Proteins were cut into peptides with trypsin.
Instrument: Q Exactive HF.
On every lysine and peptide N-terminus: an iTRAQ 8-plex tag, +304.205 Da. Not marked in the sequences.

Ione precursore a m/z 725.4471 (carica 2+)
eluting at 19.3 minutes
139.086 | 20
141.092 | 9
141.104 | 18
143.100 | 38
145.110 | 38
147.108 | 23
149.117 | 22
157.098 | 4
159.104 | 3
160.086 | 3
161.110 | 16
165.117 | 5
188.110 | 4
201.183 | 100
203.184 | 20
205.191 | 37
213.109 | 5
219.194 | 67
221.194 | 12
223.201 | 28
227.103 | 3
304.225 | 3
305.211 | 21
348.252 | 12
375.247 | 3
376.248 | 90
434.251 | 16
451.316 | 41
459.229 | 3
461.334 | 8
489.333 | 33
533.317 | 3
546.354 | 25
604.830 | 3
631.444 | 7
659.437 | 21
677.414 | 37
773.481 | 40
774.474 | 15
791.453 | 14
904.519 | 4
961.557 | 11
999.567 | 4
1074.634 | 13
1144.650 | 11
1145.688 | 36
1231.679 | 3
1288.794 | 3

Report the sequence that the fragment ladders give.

A precursor at m/z 725.4471 with charge 2+ means a neutral mass of 1448.880 Da.

y ions in order from the C-terminus, measured from water plus a proton (19.018):
y1 451.316: +432.298 = K(+304.21)
y3 677.414: +226.098 = possibly E + P (order not shown)
y4 791.453: +114.039 = N
y6 961.557: +170.104 = possibly A + V, or G + L/I (order not shown)
y7 1074.634: +113.077 = L/I
End of the y ladder to MH+: 375.25 = A with the terminal +304.21

The b ions, taken from the N-terminus, build up from a proton (1.007):
b1 376.248: +375.241 = A with the terminal +304.21
b2 489.333: +113.085 = L/I
b3 546.354: +57.021 = G
b4 659.437: +113.083 = L/I
b5 773.481: +114.044 = N
b7 999.567: +226.086 = possibly E + P (order not shown)
Mass difference, last b ion to MH+ minus H2O: 432.31 = K(+304.21)

Partial sequence: ALGLN<gap 226.086>K. Read L as L or I.

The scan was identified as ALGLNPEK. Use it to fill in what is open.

The gap of 226.086 is PE, calculated 226.095.
Its calculated mass is 1448.881 Da, and the precursor gives 1448.880.

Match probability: 99%
Interpreted peaks: 451.316: y1, 677.414: y3, 791.453: y4, 961.557: y6, 1074.634: y7, 376.248: b1, 489.333: b2, 546.354: b3, 659.437: b4, 773.481: b5, 999.567: b7, 348.252: a1, 461.334: a2, 631.444: a4, 305.211: tag ion